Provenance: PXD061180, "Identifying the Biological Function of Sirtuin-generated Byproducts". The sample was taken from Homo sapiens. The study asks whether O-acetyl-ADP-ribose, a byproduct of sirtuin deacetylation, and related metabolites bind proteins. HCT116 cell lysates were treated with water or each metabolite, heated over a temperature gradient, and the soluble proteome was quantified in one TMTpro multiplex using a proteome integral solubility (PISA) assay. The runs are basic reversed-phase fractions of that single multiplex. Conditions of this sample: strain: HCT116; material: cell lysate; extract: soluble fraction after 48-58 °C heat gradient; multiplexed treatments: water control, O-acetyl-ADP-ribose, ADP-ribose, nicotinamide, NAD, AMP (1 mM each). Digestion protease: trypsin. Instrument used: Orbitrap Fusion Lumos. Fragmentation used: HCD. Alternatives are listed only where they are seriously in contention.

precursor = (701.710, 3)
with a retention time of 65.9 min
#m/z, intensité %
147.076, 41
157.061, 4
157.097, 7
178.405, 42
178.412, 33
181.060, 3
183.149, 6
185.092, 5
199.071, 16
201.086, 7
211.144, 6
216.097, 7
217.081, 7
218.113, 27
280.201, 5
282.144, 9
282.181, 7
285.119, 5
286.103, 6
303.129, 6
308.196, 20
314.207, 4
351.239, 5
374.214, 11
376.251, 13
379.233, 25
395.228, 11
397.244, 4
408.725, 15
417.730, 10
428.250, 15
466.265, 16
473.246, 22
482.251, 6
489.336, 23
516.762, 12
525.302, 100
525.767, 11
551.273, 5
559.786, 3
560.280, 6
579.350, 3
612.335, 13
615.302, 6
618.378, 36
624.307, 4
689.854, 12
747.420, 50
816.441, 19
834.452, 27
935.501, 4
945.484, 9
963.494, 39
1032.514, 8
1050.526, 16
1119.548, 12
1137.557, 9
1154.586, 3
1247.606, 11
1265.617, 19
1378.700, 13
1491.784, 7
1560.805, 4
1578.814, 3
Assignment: (+304.21)-ALEESESSQLISPPLAQ
Assignment confidence: secure
Modifications: a TMTpro tag on the N-terminus | Molecular formula: C85[13C]7H152N20[15N]2O33 | Protein match: Lamina-associated polypeptide 2, isoform alpha (TMPO, P42166) | Position in protein: 359-375 | Termini: one end was not made by the enzyme
Peak assignments:
147.076 → y1
157.097 → internal-SP-CO
183.149 → internal-PL-CO
185.092 → internal-SP
199.071 → internal-ES-H2O
201.086 → y2-NH3
211.144 → internal-PL
216.097 → internal-SQ
217.081 → internal-ES
218.113 → y2
282.144 → internal-SPP
282.181 → internal-PLA
285.119 → internal-SSQ-H2O
303.129 → internal-SSQ
308.196 → internal-PPL
314.207 → internal-LIS
376.251 → b1
379.233 → internal-PPLA
395.228 → internal-ISPP
428.250 → y4
489.336 → b2
525.302 → y5
612.335 → y6
618.378 → b3
747.420 → b4
816.441 → b5-H2O
834.452 → b5
935.501 → a6
945.484 → b6-H2O
963.494 → b6
1032.514 → b7-H2O
1050.526 → b7
1119.548 → b8-H2O
1137.557 → b8
1247.606 → b9-H2O
1265.617 → b9
1378.700 → b10
1491.784 → b11
1560.805 → b12-H2O
1578.814 → b12